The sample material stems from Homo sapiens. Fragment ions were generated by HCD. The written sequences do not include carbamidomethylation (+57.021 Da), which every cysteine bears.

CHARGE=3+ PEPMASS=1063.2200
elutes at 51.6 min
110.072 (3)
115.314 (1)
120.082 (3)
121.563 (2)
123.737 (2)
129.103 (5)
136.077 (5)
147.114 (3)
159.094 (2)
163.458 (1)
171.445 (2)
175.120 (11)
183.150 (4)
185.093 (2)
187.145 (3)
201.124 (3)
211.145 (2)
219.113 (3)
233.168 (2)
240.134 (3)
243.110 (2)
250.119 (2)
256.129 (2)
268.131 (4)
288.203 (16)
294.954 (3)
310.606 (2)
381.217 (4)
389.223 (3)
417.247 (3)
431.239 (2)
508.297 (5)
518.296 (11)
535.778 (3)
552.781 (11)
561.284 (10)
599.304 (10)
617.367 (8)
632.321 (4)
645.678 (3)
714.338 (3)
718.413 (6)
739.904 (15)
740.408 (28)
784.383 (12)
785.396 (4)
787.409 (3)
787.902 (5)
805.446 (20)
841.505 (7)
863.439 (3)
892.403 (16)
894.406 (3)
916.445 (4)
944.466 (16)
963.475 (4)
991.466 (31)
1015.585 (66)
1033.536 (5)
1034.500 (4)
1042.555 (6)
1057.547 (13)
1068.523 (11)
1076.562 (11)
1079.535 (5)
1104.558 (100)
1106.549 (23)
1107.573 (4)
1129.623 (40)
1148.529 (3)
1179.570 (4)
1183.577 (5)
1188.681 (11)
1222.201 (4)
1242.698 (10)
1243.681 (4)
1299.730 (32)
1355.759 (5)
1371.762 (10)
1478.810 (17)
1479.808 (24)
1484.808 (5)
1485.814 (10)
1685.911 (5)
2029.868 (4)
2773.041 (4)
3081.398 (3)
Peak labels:
ion	m/z
imm(F)	120.082
y1	175.120
int(IP-CO)	183.150
int(PS)	185.093
int(IS)	201.124
int(IP)	211.145
int(AF)	219.113
y2	288.203
y3	417.247
y9^2	508.297
y4	518.296
b10^2	552.781
b5	561.284
int(PSTLAE)	599.304
y5	617.367
b6	632.321
y6	718.413
b15^2	787.409
y7	805.446
b8	892.403
a9	963.475
b9	991.466
y9	1015.585
y20-H2O^2	1033.536
y20^2	1042.555
precursor-NH3^3	1057.547
a10	1076.562
b10	1104.558
y10	1129.623
y11	1242.698
y12	1299.730
y14	1485.814
Sequences that fit:
1. RAFADAMEVIPSTLAEN(deam)AGLNPISTVTELR | uncertain, 55%
2. RAFADAMEVIPSTLAENAGLNPISTVTELR selected as M+1 | uncertain, 40%
A deamidated peptide is hard to tell from a heavier isotope of the unmodified one.
From protein: T-complex protein 1 subunit delta (CCT4, P50991) | Location: 452-481